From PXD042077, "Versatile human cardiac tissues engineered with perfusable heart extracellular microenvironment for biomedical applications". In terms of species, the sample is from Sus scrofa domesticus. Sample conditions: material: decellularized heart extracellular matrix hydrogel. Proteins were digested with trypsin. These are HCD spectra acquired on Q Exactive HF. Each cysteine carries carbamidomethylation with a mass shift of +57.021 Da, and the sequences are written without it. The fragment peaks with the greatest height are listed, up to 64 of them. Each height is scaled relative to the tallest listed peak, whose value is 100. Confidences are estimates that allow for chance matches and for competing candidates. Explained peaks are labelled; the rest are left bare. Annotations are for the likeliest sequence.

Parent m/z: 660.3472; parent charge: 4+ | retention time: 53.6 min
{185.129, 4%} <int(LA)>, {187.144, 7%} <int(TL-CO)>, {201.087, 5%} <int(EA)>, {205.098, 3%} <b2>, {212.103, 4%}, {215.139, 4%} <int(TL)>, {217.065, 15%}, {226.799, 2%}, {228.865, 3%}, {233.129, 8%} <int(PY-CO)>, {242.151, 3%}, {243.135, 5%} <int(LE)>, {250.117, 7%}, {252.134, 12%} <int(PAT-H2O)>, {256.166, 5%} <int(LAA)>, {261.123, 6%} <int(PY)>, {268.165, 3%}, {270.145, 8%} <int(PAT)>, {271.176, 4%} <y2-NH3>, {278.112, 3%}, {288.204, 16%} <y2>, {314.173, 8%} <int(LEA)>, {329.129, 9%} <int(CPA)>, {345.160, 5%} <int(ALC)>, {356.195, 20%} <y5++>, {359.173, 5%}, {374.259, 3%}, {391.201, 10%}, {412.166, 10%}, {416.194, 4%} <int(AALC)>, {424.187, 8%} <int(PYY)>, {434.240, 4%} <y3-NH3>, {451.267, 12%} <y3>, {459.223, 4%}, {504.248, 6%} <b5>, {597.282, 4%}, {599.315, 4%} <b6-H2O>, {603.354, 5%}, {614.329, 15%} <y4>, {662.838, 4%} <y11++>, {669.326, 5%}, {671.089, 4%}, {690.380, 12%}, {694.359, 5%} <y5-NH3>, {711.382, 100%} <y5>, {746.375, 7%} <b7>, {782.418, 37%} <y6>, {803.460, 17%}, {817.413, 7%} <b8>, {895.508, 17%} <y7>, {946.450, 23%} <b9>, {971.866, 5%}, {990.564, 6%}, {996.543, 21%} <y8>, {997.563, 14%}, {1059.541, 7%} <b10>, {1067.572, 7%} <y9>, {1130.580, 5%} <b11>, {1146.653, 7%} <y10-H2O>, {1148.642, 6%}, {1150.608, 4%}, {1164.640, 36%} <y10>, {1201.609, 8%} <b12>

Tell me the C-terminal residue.
R = arginine.

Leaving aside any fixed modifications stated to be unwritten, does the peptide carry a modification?
No, none to report.

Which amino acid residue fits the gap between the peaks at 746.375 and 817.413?
Gap: 71.038 | Match: alanine (A) | Residue mass: 71.037

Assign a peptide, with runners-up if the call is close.
FGEGLLEAELAALCPATLAPYYLR (prob. 99%)

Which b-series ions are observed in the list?
b2, b5, b7, b8, b9, b10, b11 and b12.

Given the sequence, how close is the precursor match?
That is an error of +3.2 ppm, since the calculated m/z is 660.3451.

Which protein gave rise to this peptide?
Heat shock protein beta-6 (HSPB6, A0A4X1TIY7), residues 33 to 56.

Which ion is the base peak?
Peak m/z 711.382 -> y5: the last 5 residues (PYYLR), charge 1+.